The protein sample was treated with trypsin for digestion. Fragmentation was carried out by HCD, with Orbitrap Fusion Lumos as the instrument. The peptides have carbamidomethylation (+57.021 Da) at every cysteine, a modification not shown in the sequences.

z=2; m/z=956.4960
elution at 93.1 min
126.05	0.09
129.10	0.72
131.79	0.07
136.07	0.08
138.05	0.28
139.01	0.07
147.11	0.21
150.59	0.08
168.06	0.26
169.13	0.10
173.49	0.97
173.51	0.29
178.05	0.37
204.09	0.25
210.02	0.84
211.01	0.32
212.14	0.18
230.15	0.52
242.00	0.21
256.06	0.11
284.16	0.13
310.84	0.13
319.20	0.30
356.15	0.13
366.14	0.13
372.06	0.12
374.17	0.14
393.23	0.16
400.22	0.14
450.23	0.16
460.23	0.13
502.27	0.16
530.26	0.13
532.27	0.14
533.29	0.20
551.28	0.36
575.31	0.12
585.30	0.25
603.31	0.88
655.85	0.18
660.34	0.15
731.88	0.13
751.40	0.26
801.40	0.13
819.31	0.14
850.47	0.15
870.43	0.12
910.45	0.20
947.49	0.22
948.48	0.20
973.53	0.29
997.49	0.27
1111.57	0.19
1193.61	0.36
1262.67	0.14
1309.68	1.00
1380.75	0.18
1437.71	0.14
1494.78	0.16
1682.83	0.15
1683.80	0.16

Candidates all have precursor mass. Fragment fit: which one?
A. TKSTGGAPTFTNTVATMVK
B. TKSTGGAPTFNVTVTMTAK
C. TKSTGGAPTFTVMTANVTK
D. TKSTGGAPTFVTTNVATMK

B fits best.

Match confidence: 99%
Assignments:
- 1309.68: y12
- 603.31: b7
- 129.10: y1-H2O
- 230.15: b2
- 551.28: y5
- 319.20: y3
- 751.40: y7
- 585.30: b7-H2O
- 947.49: prec-H2O^2
- 147.11: y1
- 948.48: b10
- 1111.57: y10
- 212.14: b2-H2O
- 1494.78: y15
- 450.23: y4
- 850.47: y8
- 660.34: PTFNVT internal
- 1682.83: y17
- 1437.71: y14
- 532.27: b6
- 400.22: b4-H2O
- 801.40: b9
- 731.88: b15^2
- 575.31: a7